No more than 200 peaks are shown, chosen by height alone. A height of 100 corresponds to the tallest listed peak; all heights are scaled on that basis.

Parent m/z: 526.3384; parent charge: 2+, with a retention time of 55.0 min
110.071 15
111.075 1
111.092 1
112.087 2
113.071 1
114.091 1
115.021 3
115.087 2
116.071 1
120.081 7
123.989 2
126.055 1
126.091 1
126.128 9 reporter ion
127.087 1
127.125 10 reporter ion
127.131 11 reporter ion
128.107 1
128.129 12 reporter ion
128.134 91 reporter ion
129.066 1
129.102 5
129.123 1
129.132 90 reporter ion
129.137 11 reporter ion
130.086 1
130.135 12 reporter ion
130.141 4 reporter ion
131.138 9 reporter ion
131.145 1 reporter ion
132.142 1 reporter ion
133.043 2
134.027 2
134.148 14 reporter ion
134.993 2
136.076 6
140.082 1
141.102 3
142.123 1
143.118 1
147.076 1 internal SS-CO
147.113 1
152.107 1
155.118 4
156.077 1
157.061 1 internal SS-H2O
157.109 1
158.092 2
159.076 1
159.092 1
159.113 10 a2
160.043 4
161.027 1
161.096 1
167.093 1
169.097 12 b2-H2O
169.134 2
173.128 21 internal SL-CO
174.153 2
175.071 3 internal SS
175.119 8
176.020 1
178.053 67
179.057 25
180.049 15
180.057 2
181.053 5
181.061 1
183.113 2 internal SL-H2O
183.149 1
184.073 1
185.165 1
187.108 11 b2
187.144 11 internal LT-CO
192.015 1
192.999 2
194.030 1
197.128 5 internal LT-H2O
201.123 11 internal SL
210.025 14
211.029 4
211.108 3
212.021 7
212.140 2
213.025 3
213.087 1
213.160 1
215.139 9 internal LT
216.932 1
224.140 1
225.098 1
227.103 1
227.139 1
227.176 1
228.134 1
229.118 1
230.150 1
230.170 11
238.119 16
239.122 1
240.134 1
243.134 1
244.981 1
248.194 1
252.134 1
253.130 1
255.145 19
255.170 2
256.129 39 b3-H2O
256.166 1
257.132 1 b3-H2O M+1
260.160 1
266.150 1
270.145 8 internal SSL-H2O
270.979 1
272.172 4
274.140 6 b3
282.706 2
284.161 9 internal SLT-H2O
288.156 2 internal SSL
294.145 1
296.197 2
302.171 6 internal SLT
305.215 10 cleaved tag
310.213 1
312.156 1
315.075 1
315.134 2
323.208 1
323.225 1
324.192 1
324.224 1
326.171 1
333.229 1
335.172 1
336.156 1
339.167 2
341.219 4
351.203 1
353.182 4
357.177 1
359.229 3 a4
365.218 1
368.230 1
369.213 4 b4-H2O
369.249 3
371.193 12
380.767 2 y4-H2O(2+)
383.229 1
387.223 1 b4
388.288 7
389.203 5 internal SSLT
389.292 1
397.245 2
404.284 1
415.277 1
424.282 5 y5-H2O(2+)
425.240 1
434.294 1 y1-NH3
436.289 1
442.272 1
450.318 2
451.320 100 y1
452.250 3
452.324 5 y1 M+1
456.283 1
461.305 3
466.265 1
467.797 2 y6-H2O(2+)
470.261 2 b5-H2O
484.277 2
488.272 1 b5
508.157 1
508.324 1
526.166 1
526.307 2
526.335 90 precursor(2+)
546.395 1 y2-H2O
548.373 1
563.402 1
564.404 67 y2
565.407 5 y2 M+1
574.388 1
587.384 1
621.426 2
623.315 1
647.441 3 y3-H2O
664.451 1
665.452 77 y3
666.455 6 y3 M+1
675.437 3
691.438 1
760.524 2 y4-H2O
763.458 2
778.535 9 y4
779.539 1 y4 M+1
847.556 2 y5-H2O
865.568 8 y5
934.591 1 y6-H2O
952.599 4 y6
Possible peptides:
1. VSSLTLK[TMTpro] | 0.99
Elemental formula: C41[13C]7H87N9[15N]2O14
Calculated monoisotopic mass: 1050.6610 Da
Precursor error: +1.2 ppm
Intensity explained: 68%
Bond coverage: 6 of 6
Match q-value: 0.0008
Taxon: Mus musculus

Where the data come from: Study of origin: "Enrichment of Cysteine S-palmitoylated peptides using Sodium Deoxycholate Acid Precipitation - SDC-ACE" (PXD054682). The study's record names Acyrthosiphon pisum and Mus musculus. The sample: material: tissue membrane protein fraction (pooled TMT mix of six tissues); tmt channels: kidney, heart, brain, liver, brown adipose tissue, white adipose tissue (2 replicates each), tissue mixture; extract: SDC-ACE enriched de-palmitoylated peptides; method: TMTpro labelling, high pH RP fractionation, Orbitrap Exploris 480, HCD; fraction: high pH fraction 04. Proteins were subjected to digestion with trypsin. Fragment ions were generated by HCD.